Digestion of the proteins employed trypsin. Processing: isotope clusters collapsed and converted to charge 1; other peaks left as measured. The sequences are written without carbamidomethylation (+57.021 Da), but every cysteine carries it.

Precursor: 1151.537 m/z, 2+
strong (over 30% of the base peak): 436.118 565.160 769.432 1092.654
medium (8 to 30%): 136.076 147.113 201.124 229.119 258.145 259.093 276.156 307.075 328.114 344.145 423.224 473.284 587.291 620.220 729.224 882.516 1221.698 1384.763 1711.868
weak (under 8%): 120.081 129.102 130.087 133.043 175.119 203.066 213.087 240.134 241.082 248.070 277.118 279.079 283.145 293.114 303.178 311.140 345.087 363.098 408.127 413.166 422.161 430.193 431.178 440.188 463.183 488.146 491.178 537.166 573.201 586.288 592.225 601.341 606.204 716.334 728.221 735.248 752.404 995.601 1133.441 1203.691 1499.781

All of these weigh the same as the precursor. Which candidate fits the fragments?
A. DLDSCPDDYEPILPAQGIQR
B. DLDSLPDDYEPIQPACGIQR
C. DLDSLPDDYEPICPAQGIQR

Candidate A: DLDSCPDDYEPILPAQGIQR. Per candidate, the matched b and y ions number 15 for A, 6 for B and 8 for C.

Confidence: 99%
Interpreted peaks:
1092.654: y10
769.432: y7
1711.868: y15
882.516: y8
328.114: internal-PDD
1221.698: y11
620.220: internal-PDDYE
344.145: b3
1384.763: y12
229.119: b2
201.124: a2
473.284: y4
136.076: imm(Y)
752.404: y7-NH3
175.119: y1
491.178: internal-PDDY
431.178: b4
413.166: b4-H2O
345.087: internal-DSC-H2O
573.201: b5-H2O
303.178: y2
1499.781: y13
488.146: internal-CPDD
133.043: imm(C(cam))
293.114: internal-YE
248.070: internal-SC
203.066: internal-DS
213.087: internal-PD
1203.691: y11-H2O
363.098: internal-DSC
995.601: y9
601.341: y5